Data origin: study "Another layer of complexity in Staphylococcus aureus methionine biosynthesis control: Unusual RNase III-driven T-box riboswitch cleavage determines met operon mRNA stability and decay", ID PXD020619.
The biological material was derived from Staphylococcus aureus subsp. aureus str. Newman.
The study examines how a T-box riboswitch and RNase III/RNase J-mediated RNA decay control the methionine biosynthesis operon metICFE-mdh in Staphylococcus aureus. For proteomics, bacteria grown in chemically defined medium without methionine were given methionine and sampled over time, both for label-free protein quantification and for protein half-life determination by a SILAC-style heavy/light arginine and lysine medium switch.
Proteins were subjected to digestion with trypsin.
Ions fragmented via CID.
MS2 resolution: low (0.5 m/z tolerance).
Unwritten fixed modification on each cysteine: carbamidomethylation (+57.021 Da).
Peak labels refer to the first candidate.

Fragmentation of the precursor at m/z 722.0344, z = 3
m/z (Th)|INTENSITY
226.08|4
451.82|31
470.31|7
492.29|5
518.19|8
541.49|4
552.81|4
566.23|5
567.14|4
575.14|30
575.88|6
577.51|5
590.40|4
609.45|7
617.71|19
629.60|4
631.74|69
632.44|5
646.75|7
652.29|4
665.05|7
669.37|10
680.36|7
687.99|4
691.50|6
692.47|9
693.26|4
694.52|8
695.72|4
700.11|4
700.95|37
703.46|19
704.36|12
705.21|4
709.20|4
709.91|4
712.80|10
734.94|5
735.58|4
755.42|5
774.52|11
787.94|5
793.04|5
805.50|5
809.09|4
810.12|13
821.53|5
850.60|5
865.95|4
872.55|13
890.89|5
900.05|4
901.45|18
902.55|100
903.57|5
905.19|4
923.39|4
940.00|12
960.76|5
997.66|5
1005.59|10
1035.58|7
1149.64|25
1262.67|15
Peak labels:
| m/z | ion |
|---|---|
| 451.82 | y(8)(2+) |
| 575.14 | b(10)(2+) |
| 631.74 | b(11)(2+) |
| 680.36 | b(12)(2+) |
| 691.50 | b(7)-H2O |
| 692.47 | y(6) |
| 805.50 | y(7) |
| 872.55 | b(8) |
| 902.55 | y(8) |
| 903.57 | y(8) M+1 |
| 997.66 | y(9)-H2O |
| 1005.59 | b(18)(2+) |
| 1035.58 | b(9) |
| 1149.64 | b(10) |
| 1262.67 | b(11) |
Sequence: R(+10)GLDEAGYYNIPIMSYGVK(+8) [99%]
PTMs: a heavy SILAC label on R1 and a heavy SILAC label on K19
Elemental formula: C85[13C]12H148N18[15N]6O29S
Calculated mass: 2163.0789 Da
Backbone bonds with an ion: 7 of 18
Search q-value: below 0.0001
Observed mass: 2163.081 Da
Order not fixed by the main ion series: R1-Y8, M14-V18